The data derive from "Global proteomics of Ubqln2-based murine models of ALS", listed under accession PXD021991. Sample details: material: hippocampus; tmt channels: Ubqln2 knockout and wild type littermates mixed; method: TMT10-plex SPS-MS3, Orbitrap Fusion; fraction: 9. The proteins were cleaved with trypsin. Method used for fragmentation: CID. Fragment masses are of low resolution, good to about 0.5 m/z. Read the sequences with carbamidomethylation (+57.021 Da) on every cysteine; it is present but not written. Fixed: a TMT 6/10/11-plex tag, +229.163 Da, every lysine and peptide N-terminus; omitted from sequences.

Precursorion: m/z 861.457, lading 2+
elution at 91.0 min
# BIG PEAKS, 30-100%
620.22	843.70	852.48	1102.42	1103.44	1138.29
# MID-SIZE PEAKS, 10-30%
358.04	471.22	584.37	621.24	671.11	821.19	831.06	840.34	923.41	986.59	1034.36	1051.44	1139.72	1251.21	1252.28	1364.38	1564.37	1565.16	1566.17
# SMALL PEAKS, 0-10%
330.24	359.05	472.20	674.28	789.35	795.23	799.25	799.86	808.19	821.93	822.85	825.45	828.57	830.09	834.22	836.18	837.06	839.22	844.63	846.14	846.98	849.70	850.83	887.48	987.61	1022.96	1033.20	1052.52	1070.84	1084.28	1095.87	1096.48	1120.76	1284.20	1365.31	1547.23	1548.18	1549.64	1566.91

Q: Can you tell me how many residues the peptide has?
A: Residue count: 13.

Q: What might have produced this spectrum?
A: QILSQSTDSLNMR - 99%

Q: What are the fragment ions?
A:
- 330.24: a1
- 358.04: b1
- 359.05: b1 M+1
- 471.22: b2
- 472.20: b2 M+1
- 584.37: b3
- 620.22: y5
- 621.24: y5 M+1
- 671.11: b4
- 799.25: b5
- 836.18: y7
- 852.48: precursor-H2O++
- 923.41: y8
- 1033.20: y9-H2O
- 1034.36: y9-NH3
- 1051.44: y9
- 1052.52: y9 M+1
- 1084.28: b8-H2O
- 1102.42: b8
- 1103.44: b8 M+1
- 1138.29: y10
- 1251.21: y11
- 1252.28: y11 M+1
- 1364.38: y12
- 1365.31: y12 M+1

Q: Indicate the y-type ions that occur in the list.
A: y5, y7, y8, y9, y10, y11 and y12.